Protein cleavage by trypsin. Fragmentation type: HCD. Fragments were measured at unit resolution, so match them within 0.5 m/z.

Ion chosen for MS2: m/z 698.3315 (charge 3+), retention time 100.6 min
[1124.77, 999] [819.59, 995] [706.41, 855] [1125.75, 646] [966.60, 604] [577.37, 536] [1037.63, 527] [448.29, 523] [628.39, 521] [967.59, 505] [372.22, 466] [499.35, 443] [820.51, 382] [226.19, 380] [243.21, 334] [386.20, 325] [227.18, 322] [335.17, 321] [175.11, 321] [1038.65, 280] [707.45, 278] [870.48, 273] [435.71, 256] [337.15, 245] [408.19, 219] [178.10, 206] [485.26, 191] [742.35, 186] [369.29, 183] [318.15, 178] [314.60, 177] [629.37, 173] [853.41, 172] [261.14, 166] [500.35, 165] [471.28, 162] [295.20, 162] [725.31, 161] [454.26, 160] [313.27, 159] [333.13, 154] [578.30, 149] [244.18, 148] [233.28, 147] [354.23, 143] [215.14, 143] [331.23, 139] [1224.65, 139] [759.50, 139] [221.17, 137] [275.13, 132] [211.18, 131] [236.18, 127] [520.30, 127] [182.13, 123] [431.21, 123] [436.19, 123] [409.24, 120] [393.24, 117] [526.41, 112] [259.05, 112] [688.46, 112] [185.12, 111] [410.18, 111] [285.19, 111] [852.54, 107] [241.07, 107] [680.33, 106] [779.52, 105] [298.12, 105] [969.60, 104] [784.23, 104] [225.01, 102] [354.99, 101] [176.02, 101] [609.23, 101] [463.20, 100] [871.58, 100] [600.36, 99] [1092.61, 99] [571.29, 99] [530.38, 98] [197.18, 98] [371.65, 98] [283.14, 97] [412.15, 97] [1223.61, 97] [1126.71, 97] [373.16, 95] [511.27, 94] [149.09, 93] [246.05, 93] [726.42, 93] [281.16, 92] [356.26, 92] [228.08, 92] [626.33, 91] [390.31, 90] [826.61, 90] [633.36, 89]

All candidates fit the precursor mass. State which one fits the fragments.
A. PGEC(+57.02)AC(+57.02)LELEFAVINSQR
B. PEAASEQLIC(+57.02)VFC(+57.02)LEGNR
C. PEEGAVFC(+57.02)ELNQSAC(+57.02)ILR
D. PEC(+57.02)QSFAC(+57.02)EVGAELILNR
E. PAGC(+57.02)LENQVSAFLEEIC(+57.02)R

The peptide is PAGC(+57.02)LENQVSAFLEEIC(+57.02)R (E).

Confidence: very high, 99%
Ion assignments:
- 175.11: y1+
- 226.19: b3+
- 335.17: y2+
- 386.20: b4+
- 448.29: y3+
- 471.28: a5+
- 485.26: b9++
- 499.35: b5+
- 500.35: b5+ M+1
- 577.37: y4+
- 578.30: y4+ M+1
- 600.36: a6+
- 628.39: b6+
- 629.37: b6+ M+1
- 706.41: y5+
- 707.45: y5+ M+1
- 742.35: b7+
- 819.59: y6+
- 820.51: y6+ M+1
- 853.41: b8-NH3+
- 870.48: b8+
- 871.58: b8+ M+1
- 966.60: y7+
- 969.60: b9+
- 1037.63: y8+
- 1038.65: y8+ M+1
- 1124.77: y9+
- 1125.75: y9+ M+1
- 1223.61: y10+